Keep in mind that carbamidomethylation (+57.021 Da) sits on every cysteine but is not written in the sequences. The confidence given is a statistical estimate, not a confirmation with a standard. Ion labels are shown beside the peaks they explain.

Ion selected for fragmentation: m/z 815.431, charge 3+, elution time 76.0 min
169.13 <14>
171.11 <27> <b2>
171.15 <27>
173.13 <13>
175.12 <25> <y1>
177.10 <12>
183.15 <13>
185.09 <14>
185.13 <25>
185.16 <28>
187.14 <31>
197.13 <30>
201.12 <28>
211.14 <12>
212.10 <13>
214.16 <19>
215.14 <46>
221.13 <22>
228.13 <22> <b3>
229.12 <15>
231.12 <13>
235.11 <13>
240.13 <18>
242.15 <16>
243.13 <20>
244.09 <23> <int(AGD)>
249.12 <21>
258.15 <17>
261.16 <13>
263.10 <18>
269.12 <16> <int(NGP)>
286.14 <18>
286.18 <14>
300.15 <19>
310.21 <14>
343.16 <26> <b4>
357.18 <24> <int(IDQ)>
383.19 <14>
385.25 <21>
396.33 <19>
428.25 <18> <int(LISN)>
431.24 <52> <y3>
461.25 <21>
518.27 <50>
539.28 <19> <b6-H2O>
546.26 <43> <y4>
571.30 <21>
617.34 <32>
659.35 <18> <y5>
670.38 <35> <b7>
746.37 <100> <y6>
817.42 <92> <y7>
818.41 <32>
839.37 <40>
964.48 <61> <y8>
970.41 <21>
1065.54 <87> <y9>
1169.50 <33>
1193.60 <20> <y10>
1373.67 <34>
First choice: VAGDITLISNGPLQTFASIDQQR
ID confidence: 99%
Calculated mass: 2443.2707 Da | Share of listed intensity explained: 44% | Precursor neutral mass: 2443.271 Da | Order taken from the database: V1-A2, I5-L7, I8-L13

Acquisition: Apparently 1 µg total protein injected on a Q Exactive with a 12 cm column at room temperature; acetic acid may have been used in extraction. Proteolysis was carried out with trypsin. Which fragmentation method? HCD.